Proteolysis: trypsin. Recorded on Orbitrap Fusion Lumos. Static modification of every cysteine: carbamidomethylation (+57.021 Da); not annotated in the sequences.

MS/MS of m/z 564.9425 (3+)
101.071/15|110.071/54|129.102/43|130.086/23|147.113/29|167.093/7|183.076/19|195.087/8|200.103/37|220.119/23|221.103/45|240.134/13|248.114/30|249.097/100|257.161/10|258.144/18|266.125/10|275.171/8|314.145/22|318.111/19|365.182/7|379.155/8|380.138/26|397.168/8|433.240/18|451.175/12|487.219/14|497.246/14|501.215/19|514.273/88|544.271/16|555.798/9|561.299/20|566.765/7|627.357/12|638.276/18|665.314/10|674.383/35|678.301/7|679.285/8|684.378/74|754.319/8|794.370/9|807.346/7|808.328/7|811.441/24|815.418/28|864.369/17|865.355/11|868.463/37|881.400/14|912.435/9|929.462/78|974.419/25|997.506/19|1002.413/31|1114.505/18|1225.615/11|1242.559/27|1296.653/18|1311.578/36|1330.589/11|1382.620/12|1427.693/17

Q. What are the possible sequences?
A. QHMADLEGHLQSAQK
Confidence: firm, 99%

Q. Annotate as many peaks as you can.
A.
b(2)-NH3	249.097
immonium H	110.071
y(1)-H2O	129.102
y(8)	868.463
AQ internal	200.103
y(6)	674.383
b(9)-NH3	1002.413
b(2)-H2O	248.114
y(1)	147.113
b(11)-H2O	1242.559
b(3)-NH3	380.138
y(7)	811.441
y(1)-NH3	130.086
y(5)	561.299
y(9)	997.506
MAD internal	318.111
b(9)-H2O^2+	501.215
b(10)-H2O	1114.505
y(4)	433.240
y(2)-NH3	258.144
y(12)	1296.653
y(13)	1427.693
b(8)-H2O	864.369
y(5)-NH3	544.271
a(1)	101.071
b(4)-NH3	451.175
y(11)	1225.615
b(8)-NH3	865.355
b(12)-NH3	1330.589
b(2)	266.125
y(2)-H2O	257.161
y(10)^2+	555.798
y(2)	275.171
b(6)-NH3	679.285
b(3)	397.168
GH internal	195.087
b(3)-H2O	379.155
b(6)-H2O	678.301
b(7)-H2O	807.346
GH-CO internal	167.093
b(10)^2+	566.765
b(7)-NH3	808.328

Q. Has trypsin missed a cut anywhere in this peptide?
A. No missed sites.

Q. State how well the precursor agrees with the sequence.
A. From the calculated m/z, 564.9423, an error of +0.4 ppm follows.

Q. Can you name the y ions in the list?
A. y1, y2, y4, y5, y6, y7, y8, y9, y10, y11, y12 and y13.